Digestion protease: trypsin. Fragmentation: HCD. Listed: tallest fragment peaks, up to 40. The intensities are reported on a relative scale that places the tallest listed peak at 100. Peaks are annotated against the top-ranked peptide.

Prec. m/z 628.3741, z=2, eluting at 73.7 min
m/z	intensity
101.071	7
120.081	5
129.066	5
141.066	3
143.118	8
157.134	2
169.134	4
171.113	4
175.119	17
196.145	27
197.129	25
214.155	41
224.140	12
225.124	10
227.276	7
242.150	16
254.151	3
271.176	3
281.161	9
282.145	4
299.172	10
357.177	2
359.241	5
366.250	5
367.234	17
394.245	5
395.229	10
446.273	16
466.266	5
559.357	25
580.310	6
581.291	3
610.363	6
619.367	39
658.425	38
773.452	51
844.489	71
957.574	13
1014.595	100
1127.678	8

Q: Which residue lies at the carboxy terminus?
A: R, that is, arginine.

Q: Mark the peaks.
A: 101.071 -> a1 | 143.118 -> LG-CO internal | 171.113 -> LG internal | 175.119 -> y1 | 214.155 -> a2 | 224.140 -> b2-H2O | 225.124 -> b2-NH3 | 242.150 -> b2 | 271.176 -> a3 | 281.161 -> b3-H2O | 282.145 -> b3-NH3 | 299.172 -> b3 | 357.177 -> GLAD internal | 359.241 -> y3 | 394.245 -> b4-H2O | 395.229 -> b4-NH3 | 446.273 -> y4 | 466.266 -> b5-NH3 | 559.357 -> y5 | 580.310 -> b6-H2O | 581.291 -> b6-NH3 | 619.367 -> p-H2O^2+ | 658.425 -> y6 | 773.452 -> y7 | 844.489 -> y8 | 957.574 -> y9 | 1014.595 -> y10 | 1127.678 -> y11

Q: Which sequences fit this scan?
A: QLGLADVLSALR
Confidence: secure

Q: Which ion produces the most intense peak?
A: The peak at m/z 1014.595 is assigned to y10, which represents the last 10 residues (GLADVLSALR), charge 1+.

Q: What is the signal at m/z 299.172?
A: The signal at m/z 299.172 corresponds to b3, namely the first 3 residues (QLG), charge 1+.

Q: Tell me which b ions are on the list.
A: b2 and b3.

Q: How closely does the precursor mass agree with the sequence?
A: Using the theoretical m/z of 628.3721, one obtains an error of +3.2 ppm.